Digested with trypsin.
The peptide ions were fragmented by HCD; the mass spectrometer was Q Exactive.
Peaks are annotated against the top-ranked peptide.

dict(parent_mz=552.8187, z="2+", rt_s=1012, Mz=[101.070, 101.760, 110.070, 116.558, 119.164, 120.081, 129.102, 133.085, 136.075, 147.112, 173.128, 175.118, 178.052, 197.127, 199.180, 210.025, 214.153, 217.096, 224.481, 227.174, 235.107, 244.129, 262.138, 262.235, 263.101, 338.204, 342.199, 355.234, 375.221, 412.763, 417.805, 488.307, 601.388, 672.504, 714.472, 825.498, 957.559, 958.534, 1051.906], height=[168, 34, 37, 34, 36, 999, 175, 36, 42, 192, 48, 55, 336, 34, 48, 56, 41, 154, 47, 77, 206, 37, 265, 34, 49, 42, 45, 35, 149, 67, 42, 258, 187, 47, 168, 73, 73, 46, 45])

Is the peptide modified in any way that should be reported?
Negative.

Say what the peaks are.
101.070 imm. Q, 120.081 imm. F, 129.102 y1-H2O, 147.112 y1, 199.180 internal-LL-CO, 227.174 internal-LL, 235.107 a2, 244.129 y2-H2O, 262.138 y2, 263.101 b2, 342.199 internal-LLD, 355.234 internal-QLL, 375.221 y3, 412.763 y7-H2O^2, 488.307 y4, 601.388 y5, 714.472 y6, 957.559 y8

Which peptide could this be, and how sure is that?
{"FDQLLLLDK": "99%"}

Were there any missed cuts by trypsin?
No.

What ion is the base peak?
What appears at m/z 120.081 is imm. F, namely the immonium ion of phenylalanine.

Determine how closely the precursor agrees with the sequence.
That is an error of +0.2 ppm, since the calculated m/z is 552.8186.